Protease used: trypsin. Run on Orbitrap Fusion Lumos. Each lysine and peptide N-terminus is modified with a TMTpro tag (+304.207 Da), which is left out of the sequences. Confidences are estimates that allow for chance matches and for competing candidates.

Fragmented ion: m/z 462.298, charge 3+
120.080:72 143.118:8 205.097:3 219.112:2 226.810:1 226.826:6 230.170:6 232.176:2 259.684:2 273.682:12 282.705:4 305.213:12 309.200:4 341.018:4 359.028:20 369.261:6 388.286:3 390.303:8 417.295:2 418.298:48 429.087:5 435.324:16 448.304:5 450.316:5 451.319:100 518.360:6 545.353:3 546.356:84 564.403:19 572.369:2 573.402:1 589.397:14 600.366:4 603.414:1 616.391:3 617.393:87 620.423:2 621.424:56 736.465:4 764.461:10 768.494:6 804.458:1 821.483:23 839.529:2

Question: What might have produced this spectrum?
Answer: LQAFGLK, confident, 99%

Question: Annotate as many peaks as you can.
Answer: 120.08 = Imm-F, 205.10 = int. FG, 219.11 = int. AF, 282.71 = y2++, 305.21 = tag ion, 390.30 = a1, 418.30 = b1, 451.32 = y1, 518.36 = a2, 546.36 = b2, 564.40 = y2, 589.40 = a3, 600.37 = b3-NH3, 603.41 = y3-H2O, 617.39 = b3, 621.42 = y3, 736.47 = a4, 764.46 = b4, 768.49 = y4, 804.46 = b5-NH3, 821.48 = b5, 839.53 = y5

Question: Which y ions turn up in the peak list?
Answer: y1, y2, y3, y4 and y5.

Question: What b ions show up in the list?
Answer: b1, b2, b3, b4 and b5.

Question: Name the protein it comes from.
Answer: Large ribosomal subunit protein uL4 (rplD, P61061), residues 142 to 148.